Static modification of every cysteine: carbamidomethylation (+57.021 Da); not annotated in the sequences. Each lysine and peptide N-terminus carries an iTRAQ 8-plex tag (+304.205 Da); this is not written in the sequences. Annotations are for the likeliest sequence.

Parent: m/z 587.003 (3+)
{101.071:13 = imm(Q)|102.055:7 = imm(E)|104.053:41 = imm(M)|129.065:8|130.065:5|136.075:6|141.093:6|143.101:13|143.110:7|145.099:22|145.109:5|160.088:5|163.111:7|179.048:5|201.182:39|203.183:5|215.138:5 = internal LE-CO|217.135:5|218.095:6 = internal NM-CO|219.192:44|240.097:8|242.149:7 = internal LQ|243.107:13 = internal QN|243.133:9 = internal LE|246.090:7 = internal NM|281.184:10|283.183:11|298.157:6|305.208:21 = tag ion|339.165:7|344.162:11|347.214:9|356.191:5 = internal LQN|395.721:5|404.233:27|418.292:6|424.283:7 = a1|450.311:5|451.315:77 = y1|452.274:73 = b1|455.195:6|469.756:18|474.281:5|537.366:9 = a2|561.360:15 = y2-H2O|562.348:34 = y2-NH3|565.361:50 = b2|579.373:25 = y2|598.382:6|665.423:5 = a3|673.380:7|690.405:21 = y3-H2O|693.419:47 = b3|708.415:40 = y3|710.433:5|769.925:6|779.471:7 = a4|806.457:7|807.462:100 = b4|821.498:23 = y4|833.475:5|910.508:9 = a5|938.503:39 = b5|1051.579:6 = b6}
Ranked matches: {"FLQNMLEQK": "secure"}
Calculated monoisotopic mass: 1757.9960 Da
Explained intensity: 67%
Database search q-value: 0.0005
Neutral mass: 1757.987 Da
Cleavage: one end was not made by the enzyme
Order taken from the database: none

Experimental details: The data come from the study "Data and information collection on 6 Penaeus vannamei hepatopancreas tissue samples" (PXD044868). The sample is from Penaeus vannamei. Sample details: material: hepatopancreas; treatment: white spot syndrome virus infection; time: 12 h post infection. Digestion enzyme: trypsin. Analysis was carried out on Q Exactive HF.